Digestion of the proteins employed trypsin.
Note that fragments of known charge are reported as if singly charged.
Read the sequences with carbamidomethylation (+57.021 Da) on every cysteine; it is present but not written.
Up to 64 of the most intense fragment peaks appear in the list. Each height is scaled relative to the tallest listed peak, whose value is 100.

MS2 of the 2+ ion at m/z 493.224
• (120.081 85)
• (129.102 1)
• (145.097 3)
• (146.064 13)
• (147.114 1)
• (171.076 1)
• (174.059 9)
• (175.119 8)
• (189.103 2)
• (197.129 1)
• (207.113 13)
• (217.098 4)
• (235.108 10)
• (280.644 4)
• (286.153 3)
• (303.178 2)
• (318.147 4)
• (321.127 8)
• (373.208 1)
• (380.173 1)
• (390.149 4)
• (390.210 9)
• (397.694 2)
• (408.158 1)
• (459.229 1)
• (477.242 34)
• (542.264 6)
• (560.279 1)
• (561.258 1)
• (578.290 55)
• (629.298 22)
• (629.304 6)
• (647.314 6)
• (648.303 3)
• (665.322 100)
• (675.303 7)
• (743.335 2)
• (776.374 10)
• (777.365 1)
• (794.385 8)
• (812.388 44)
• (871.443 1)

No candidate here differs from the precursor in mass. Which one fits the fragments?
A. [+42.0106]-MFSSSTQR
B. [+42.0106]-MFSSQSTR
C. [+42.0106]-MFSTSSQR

Option C: [+42.0106]-MFSTSSQR. Per candidate, the matched b and y ions number 8 for A, 7 for B and 10 for C.

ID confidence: firm
Peak labels: 120.08 -> F immonium, 146.06 -> a1, 174.06 -> b1, 175.12 -> y1, 207.11 -> int FS-CO, 217.10 -> int FS-H2O, 235.11 -> int FS, 280.64 -> y5-H2O++, 286.15 -> y2-NH3, 303.18 -> y2, 321.13 -> b2, 390.15 -> b3-H2O, 390.21 -> y3, 397.69 -> y7-H2O++, 408.16 -> b3, 459.23 -> y4-H2O, 477.24 -> y4, 560.28 -> y5-H2O, 561.26 -> y5-NH3, 578.29 -> y5, 647.31 -> y6-H2O, 665.32 -> y6, 794.39 -> y7-H2O, 812.39 -> y7